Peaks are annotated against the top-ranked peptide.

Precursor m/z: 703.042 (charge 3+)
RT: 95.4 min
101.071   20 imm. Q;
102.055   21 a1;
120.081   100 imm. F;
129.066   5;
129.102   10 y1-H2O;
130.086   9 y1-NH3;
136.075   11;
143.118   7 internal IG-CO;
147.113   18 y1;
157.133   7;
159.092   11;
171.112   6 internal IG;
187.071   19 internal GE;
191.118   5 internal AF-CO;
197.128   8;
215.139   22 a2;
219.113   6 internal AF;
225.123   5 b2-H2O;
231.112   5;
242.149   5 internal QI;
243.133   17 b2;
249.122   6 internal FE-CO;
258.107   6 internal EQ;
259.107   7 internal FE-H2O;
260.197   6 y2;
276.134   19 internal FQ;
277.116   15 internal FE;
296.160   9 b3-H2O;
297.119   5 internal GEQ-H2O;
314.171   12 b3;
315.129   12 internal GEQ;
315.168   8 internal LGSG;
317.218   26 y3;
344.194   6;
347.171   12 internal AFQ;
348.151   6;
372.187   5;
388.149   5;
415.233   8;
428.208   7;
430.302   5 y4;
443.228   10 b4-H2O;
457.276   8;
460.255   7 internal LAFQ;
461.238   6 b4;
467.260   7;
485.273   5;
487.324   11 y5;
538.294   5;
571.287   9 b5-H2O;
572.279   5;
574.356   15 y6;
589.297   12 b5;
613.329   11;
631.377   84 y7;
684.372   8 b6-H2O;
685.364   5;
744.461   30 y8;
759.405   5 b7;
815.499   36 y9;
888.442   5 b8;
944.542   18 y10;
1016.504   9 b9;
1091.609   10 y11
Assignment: ELAFQIGEQFEALGSGIGIK
Probability: 99%
PTMs: none | Formula: C96H151N23O30 | Theoretical neutral mass: 2106.0997 Da | Bond coverage: 17 of 19 | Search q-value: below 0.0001 | Source protein: ATP-dependent RNA helicase DDX47 (pths, Q9VIF6) | Position in protein: 140-159 | Species: Drosophila melanogaster

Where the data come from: Derived from Drosophila melanogaster. Enzyme: trypsin. Instrument: Q Exactive; fragmentation: HCD.